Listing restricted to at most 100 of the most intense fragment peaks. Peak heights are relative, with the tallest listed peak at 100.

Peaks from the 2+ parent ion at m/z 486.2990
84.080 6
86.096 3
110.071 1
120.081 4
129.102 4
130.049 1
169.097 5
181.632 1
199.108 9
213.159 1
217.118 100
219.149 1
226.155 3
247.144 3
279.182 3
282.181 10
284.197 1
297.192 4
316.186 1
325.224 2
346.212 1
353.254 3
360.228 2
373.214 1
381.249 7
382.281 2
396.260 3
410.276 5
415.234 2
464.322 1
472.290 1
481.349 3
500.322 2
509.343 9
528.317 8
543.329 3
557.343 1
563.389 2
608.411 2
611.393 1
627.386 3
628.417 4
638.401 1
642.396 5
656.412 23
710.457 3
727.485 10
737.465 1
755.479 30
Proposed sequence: KPAIVFVPT [confident]
Mass error: -1.8 ppm | Intensity explained: 87% | Backbone bonds with an ion: 6 of 8 | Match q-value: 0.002 | Measured neutral mass: 970.583 Da | Peptide ends: one end was not made by the enzyme | Order not fixed by the main ion series: K1-P2, P8-T9
Fragment assignments: 84.080 -> Imm-K-NH3; 86.096 -> Imm-L/I; 120.081 -> Imm-F; 169.097 -> PA internal; 199.108 -> y2-H2O; 213.159 -> IV internal; 217.118 -> y2; 219.149 -> VF-CO internal; 226.155 -> b2; 247.144 -> VF internal; 279.182 -> b3-H2O; 282.181 -> PAI internal; 284.197 -> AIV internal; 297.192 -> b3; 316.186 -> y3; 346.212 -> VFV internal; 360.228 -> IVF internal; 381.249 -> PAIV internal; 382.281 -> a4; 410.276 -> b4; 481.349 -> a5; 509.343 -> b5; 528.317 -> PAIVF internal; 627.386 -> PAIVFV internal; 628.417 -> a6; 638.401 -> b6-H2O; 656.412 -> b6; 727.485 -> a7; 737.465 -> b7-H2O; 755.479 -> b7

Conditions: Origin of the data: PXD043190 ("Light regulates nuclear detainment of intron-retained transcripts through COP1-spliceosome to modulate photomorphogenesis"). The sample material stems from Arabidopsis thaliana. The study asks how light and the E3 ligase COP1 control intron retention and nuclear detainment of intron-retained transcripts through the spliceosome during Arabidopsis seedling photomorphogenesis. For this proteomics part, tagged dominant cop1-6 suppressor proteins (DCS1–DCS6) were immunoprecipitated from overexpression lines, and co-purified proteins were identified to define the DCS interactomes and their links to the spliceosome. Experimental condition: genotype: DCS3 overexpression (HA tag); treatment: immunoprecipitation bait DCS3 (HA tag). Cleaved with trypsin. Fragment spectra were generated by HCD and measured on Orbitrap Fusion.